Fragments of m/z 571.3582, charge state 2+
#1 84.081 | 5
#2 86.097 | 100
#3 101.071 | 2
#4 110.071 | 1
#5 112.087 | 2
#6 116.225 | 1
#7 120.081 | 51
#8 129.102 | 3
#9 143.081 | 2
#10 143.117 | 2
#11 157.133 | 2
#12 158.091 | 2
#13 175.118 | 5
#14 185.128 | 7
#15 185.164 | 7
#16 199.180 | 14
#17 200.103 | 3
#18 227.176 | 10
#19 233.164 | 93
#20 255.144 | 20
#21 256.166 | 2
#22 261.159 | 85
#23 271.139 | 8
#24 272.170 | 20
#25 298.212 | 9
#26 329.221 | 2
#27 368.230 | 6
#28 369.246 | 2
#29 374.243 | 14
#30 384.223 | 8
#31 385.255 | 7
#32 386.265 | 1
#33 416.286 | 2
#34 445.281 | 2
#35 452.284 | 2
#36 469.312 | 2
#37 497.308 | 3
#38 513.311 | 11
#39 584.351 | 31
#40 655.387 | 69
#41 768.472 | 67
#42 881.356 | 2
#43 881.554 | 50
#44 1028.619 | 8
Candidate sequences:
  IFILAAQLPR (very strong, 99%)
Intensity explained: 96%; Bonds covered: 9 of 9; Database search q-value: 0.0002; Order not shown by the fragments: none
Explained peaks:
86.097	imm. L/I
101.071	imm. Q
112.087	imm. R-NH3
120.081	imm. F
143.081	internal AA
157.133	internal LA-CO
158.091	y1-NH3
175.118	y1
185.128	internal LA
199.180	internal IL-CO
200.103	internal AQ
227.176	internal IL
233.164	a2
255.144	y2-NH3
256.166	internal LAA
261.159	b2
271.139	internal AAQ
272.170	y2
298.212	internal ILA
368.230	y3-NH3
369.246	internal ILAA
374.243	b3
384.223	internal LAAQ
385.255	y3
445.281	internal FILA
469.312	b4-H2O
513.311	y4
584.351	y5
655.387	y6
768.472	y7
881.554	y8
1028.619	y9

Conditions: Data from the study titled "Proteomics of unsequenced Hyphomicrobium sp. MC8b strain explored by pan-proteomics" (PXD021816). Sample: Hyphomicrobium sp. MC8b. Sample details: strain: MC8b; material: cells; medium: mineral minimal medium; time: exponential phase; genome: PRJEB40967. The proteins underwent trypsin digestion. Instrument | Q Exactive HF.